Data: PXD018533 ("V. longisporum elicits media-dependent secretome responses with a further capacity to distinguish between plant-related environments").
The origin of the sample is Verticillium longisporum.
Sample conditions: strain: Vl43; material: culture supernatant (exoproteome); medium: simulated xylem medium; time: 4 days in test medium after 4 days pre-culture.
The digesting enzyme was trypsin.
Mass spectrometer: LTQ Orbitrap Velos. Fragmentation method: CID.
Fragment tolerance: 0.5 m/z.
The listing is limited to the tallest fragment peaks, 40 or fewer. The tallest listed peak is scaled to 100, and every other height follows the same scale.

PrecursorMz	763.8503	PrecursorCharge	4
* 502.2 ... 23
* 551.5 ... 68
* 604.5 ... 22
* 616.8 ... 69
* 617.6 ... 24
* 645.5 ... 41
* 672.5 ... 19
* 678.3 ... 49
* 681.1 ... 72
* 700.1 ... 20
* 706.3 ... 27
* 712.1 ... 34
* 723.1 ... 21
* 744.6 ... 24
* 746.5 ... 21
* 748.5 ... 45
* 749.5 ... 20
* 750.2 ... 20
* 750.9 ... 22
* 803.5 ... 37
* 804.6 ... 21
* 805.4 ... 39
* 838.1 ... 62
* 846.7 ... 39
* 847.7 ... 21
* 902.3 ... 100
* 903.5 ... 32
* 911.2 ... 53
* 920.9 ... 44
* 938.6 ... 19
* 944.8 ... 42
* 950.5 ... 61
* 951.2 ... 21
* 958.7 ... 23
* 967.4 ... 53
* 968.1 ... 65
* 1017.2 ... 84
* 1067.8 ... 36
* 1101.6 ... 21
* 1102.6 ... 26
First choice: AHLNEPEFYMQC(+57.02)GNIEVTNGGSDTLAGK [0.90]
Calculated mass: 3051.3702 Da; Precursor error: +0.6 ppm; Intensity explained: 43%; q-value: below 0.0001; Taxon: Verticillium longisporum; Observed mass: 3051.372 Da; Stretches of unproven order: A1-F8, Q11-E16, G21-S22, D23-K28
Ions assigned: {"b17 2+": 1017.2, "b11 2+ or y14 2+": 681.1, "b10 2+": 616.8, "b9 2+": 551.5, "b16 2+": 967.4, "y18 2+": 911.2, "y8": 748.5, "y17 2+ or b14 2+": 846.7, "y9": 805.4, "b18 2+": 1067.8, "y12-NH3": 1102.6, "y6": 604.5, "b9 or y12-H2O": 1101.6, "y8 M+1": 749.5, "b8": 938.6}